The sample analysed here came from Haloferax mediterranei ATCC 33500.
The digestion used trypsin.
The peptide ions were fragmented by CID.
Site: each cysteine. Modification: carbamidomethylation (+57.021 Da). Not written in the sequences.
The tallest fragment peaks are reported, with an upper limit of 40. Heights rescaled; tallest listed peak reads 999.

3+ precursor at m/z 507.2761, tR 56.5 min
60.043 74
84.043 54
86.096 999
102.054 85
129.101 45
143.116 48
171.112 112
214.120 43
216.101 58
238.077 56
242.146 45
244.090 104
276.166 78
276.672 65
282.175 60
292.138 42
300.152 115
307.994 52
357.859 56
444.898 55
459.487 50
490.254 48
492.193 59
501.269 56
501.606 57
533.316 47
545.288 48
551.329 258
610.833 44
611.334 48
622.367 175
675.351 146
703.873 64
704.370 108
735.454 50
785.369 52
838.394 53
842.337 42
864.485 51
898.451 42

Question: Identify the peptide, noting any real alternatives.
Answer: LGELNEELAPHGLK (high, 99%)

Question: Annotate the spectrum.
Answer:
86.096 → immonium L/I
102.054 → immonium E
129.101 → y1-18
143.116 → a2
171.112 → b2
244.090 → internal NE
276.166 → y5^2
292.138 → internal PHG
300.152 → b3
501.269 → precursor-18^3
501.606 → precursor-17^3
545.288 → y10-18^2
551.329 → y5
610.833 → y11^2
611.334 → y11^2 13C
622.367 → y6
675.351 → y12^2
703.873 → y13^2
704.370 → y13^2 13C
735.454 → y7
785.369 → b7
864.485 → y8
898.451 → b8